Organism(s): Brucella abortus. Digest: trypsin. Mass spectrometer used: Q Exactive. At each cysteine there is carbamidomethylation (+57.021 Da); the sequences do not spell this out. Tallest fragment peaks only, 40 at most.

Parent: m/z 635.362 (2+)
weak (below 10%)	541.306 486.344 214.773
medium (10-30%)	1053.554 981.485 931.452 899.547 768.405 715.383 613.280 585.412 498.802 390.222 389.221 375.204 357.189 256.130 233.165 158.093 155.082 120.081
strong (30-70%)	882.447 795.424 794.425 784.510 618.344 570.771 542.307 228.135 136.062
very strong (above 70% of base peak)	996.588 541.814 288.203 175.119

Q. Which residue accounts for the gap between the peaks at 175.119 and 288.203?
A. A residue mass of 113.084, that of leucine or isoleucine (L/I), matches the observed gap of 113.084.

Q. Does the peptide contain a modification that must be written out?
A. No modification to report.

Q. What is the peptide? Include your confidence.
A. ATTPDAQVVVIR - 99%

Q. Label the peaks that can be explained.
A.
* 155.082 = b2-H2O
* 158.093 = y1-NH3
* 175.119 = y1
* 256.130 = b3-H2O
* 288.203 = y2
* 486.344 = y4
* 498.802 = y9(2+)
* 585.412 = y5
* 784.510 = y7
* 899.547 = y8
* 996.588 = y9